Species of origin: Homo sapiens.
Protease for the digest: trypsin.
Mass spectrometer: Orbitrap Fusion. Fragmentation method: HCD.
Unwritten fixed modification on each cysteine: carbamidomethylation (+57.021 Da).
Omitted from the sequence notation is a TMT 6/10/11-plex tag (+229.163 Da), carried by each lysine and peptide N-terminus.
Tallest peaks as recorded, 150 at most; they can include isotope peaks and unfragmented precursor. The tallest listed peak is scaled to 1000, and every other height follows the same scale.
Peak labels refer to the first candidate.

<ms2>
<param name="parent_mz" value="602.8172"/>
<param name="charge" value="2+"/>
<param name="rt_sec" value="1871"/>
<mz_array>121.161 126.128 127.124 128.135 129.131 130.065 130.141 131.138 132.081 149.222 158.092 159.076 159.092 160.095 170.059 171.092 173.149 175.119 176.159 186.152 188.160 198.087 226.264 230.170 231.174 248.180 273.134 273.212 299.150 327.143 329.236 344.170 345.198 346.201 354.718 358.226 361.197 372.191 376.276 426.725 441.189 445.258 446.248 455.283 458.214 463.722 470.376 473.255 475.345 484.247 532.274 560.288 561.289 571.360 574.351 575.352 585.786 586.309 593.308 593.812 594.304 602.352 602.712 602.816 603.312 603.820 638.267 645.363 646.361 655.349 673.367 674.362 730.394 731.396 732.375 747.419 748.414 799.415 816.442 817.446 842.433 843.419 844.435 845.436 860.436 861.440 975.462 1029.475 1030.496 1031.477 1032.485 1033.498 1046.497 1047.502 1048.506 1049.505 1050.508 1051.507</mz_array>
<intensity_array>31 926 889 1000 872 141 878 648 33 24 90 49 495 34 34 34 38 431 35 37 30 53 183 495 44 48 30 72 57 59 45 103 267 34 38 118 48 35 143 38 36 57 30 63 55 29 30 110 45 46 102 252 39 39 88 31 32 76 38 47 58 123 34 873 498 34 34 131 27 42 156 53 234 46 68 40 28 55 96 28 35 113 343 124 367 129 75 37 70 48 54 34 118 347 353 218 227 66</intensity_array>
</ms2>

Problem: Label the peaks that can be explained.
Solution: {"175.119": "y1 +R", "361.197": "y2 +W", "732.375": "y6", "860.436": "y7 +Q", "345.198": "b1 +D", "473.255": "b2 +Q", "560.288": "b3 +S", "673.367": "b4 +L", "730.394": "b5 +G", "844.435": "b6 +N", "158.092": "y1-NH3", "344.170": "y2-NH3", "458.214": "y3-NH3", "842.433": "y7-H2O", "843.419": "y7-NH3", "655.349": "b4-H2O", "445.258": "a2", "816.442": "a6", "593.812": "precursor-H2O^2+", "594.304": "precursor-NH3^2+", "602.816": "precursor^2+", "159.092": "imm(W)", "230.170": "cleaved tag", "126.128": "tag reporter", "127.124": "tag reporter", "128.135": "tag reporter", "129.131": "tag reporter", "130.141": "tag reporter", "131.138": "tag reporter", "160.095": "imm(W) isotope", "231.174": "cleaved tag isotope", "346.201": "b1 isotope", "561.289": "b3 isotope", "603.312": "precursor^2+ isotope", "731.396": "b5 isotope", "817.446": "a6 isotope", "845.436": "b6 isotope", "861.440": "y7 isotope"}

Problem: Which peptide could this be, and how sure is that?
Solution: DQSLGNWR
Certainty: almost certain, 99%

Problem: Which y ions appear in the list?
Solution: y1, y2, y6 and y7.

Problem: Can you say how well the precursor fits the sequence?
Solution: Referenced to the computed m/z of 602.8172, the error is -0.1 ppm.